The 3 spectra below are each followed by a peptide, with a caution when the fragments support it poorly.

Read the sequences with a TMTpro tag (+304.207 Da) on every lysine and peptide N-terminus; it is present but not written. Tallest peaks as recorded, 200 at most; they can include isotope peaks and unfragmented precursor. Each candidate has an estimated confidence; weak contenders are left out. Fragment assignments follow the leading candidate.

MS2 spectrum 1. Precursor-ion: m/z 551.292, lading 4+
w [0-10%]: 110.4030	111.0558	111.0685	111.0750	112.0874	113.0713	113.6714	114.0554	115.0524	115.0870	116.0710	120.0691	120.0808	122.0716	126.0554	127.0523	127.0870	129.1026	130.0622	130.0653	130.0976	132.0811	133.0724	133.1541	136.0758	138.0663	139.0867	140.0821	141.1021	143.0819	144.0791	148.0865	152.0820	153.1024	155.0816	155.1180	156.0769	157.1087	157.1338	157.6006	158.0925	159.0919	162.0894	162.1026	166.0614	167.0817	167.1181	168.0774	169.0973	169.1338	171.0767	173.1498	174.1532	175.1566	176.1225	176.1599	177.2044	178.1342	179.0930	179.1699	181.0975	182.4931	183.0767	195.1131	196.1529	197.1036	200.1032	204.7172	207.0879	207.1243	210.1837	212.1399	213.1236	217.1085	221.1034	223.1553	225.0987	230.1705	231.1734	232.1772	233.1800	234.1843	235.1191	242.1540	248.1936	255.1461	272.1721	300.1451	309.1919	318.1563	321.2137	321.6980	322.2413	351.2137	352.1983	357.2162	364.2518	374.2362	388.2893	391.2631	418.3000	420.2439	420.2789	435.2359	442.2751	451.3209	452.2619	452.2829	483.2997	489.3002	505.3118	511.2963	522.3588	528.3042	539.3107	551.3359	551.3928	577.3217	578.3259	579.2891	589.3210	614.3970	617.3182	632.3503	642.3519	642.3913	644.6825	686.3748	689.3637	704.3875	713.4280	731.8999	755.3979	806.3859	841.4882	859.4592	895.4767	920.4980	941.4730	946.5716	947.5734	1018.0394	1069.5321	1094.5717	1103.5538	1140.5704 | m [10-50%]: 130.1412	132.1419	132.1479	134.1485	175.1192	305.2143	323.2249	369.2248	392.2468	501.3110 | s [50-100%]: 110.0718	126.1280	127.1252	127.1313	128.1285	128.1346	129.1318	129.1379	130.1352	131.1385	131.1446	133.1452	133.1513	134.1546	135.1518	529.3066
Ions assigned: no ion series assigned
Possible identities: unidentified

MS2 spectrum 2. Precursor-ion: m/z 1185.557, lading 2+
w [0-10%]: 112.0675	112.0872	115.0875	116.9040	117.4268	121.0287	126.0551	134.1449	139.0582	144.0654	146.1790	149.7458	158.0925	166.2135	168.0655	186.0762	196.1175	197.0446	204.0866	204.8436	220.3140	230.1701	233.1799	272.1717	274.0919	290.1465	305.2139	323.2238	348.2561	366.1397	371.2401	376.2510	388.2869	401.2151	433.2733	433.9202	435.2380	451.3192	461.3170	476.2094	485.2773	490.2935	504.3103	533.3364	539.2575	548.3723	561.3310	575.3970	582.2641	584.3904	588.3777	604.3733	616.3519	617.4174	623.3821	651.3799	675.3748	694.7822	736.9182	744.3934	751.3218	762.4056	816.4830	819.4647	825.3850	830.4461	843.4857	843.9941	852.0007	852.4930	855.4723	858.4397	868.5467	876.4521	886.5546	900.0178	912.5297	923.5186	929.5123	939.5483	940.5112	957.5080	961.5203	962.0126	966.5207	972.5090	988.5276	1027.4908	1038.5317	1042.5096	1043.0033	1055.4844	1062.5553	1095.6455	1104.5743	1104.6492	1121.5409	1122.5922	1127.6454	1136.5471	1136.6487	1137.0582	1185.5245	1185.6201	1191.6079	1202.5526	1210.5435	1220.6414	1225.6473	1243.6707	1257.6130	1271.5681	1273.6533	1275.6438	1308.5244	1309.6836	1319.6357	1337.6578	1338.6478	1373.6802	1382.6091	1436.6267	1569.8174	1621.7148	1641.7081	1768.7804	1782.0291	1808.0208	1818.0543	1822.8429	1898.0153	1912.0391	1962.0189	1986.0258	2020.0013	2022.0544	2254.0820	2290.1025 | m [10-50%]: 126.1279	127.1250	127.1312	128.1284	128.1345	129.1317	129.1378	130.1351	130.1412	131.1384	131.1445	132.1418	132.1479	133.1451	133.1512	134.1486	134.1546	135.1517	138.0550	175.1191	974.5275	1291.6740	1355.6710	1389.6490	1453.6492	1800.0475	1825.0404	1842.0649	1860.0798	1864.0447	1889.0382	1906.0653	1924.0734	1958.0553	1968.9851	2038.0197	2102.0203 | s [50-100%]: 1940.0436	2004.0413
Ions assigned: no ion series assigned
Possible identities: unknown

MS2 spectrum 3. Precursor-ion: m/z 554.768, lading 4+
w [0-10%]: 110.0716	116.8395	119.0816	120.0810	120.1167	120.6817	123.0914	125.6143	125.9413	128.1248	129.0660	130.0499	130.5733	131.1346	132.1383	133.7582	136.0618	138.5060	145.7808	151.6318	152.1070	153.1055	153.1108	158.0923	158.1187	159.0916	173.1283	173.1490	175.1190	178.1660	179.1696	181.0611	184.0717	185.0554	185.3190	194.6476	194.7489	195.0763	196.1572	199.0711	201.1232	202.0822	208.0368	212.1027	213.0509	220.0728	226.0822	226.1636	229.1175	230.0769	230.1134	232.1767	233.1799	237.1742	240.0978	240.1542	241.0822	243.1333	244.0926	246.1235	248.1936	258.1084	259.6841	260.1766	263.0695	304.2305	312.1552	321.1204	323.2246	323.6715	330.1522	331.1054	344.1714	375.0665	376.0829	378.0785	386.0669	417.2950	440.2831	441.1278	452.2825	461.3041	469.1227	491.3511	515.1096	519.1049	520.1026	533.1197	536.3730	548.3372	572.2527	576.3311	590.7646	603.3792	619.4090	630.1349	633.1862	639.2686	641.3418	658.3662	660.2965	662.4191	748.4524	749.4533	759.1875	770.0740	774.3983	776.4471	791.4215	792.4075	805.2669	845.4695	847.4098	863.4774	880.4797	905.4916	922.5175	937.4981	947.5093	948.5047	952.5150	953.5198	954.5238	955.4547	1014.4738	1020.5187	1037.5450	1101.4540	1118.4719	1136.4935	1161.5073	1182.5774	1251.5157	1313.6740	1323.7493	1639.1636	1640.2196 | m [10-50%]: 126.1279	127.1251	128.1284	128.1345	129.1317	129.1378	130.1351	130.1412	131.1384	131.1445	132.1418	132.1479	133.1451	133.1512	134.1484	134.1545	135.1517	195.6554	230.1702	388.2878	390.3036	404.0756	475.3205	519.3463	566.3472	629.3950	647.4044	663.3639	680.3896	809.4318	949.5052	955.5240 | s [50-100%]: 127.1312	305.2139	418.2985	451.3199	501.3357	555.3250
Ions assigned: no ion series assigned
Possible identities: unassigned

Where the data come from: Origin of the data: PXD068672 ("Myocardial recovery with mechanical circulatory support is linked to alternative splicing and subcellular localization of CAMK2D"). The sample analysed here came from Homo sapiens. The study looks for molecular signatures of myocardial recovery after left ventricular assist device (LVAD) support in heart failure. Paired pre- and post-LVAD left ventricular samples from responders and non-responders, plus non-failing control hearts, were profiled by TMTpro quantitative proteomics and phosphoproteomics. Digestion of the proteins employed trypsin. The measurements were made on Q Exactive HF-X. Peaks come from MaxQuant's processed lists, in which most multiply charged fragments are given as 1+.